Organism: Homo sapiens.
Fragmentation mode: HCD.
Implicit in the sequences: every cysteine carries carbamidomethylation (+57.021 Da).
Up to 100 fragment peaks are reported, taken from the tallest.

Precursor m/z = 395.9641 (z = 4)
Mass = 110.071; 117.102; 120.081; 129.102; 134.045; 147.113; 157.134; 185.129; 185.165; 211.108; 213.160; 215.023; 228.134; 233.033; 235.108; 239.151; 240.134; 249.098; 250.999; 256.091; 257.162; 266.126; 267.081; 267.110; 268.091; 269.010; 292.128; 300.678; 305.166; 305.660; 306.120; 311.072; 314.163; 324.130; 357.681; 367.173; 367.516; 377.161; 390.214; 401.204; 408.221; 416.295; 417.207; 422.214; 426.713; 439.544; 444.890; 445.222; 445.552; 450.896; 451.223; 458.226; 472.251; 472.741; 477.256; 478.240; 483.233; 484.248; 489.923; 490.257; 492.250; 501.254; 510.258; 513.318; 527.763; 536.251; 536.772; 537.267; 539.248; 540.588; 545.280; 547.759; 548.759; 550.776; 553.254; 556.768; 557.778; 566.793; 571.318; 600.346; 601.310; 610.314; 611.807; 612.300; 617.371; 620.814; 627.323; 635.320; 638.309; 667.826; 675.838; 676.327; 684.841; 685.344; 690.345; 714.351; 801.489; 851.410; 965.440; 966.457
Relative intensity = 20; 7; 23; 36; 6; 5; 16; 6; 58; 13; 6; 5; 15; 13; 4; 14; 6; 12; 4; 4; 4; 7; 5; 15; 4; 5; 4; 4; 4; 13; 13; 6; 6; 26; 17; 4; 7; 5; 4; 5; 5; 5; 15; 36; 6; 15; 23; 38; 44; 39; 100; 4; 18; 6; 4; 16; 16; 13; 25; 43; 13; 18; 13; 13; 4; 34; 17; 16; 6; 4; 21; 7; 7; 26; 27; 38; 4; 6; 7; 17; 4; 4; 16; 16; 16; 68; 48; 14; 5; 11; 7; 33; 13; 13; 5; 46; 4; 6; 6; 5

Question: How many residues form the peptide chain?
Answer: It contains 13 residues.

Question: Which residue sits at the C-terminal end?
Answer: Aspartate (D)

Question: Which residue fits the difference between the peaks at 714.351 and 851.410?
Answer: The observed gap, 137.059, agrees with the residue mass of histidine (H), 137.059.

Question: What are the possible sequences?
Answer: LVQKFNHSHRISD, confident

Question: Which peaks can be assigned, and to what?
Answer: 134.045 is y1+ +D | 490.257 is y4+ +RIS | 627.323 is y5+ +H | 314.163 is y5++ | 714.351 is y6+ +S | 357.681 is y6++ | 851.410 is y7+ +H | 965.440 is y8+ +N | 483.233 is y8++ | 556.768 is y9++ +F | 620.814 is y10++ +K | 684.841 is y11++ +Q | 489.923 is y12+++ +V | 213.160 is b2+ +LV | 472.251 is y4-H2O+ | 417.207 is y7-H2O++ | 547.759 is y9-H2O++ | 611.807 is y10-H2O++ | 612.300 is y10-NH3++ | 675.838 is y11-H2O++ | 676.327 is y11-NH3++ | 185.165 is a2+ | 390.214 is int KFN | 110.071 is H immonium | 120.081 is F immonium | 685.344 is y11++ isotope

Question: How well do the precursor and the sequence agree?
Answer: Theoretical m/z = 395.9628, thus error = +3.4 ppm.

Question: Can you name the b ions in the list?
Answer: b2.

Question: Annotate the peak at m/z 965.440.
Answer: The peak at m/z 965.440 is y8+: the last 8 residues (NHSHRISD), charge 1+.